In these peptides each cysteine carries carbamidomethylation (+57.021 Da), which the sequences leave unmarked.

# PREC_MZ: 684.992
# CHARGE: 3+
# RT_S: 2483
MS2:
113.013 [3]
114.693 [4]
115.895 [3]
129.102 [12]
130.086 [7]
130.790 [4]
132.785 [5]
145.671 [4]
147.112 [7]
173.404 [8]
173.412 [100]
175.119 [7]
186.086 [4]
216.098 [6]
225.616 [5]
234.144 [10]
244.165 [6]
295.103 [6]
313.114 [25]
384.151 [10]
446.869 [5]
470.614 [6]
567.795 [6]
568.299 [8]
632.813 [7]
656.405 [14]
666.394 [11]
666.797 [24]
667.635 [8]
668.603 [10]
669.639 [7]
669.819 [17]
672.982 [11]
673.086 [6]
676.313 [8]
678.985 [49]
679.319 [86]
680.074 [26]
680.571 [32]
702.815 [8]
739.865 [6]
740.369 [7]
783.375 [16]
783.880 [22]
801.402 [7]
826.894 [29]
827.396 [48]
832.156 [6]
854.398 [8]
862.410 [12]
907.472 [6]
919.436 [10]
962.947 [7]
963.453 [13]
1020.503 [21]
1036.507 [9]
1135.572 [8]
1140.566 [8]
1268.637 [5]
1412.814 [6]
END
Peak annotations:
- y1, 147.112
- y2, 234.144
- y8, 907.472
- y9, 1036.507
- y10, 1135.572
- y10++, 568.299
- y11++, 632.813
- y13++, 739.865
- y14++, 783.375
- y15++, 826.894
- y16++, 862.410
- y17++, 919.436
- y18++, 962.947
- b2, 216.098
- y1-H2O, 129.102
- y1-NH3, 130.086
- b3-NH3, 313.114
- b4-NH3, 384.151
- parent-H2O+++, 678.985
- parent-NH3+++, 679.319
- y13++ iso1, 740.369
- y14++ iso1, 783.880
- y15++ iso1, 827.396
- y18++ iso1, 963.453
Plausible peptides:
1. QSNASSDVEVEEKETSVSK, probability 0.99
Calculated mass: 2051.9495 Da | Explained intensity: 50% | Cleavages seen: 12 of 18 | Protein match: PC4 and SFRS1-interacting protein (PSIP1, O75475) | Observed mass: 2051.954 Da

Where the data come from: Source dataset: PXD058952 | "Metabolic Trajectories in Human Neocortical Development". Sample: Homo sapiens. Protein cleavage by trypsin. Run on Orbitrap Fusion, fragmented with HCD.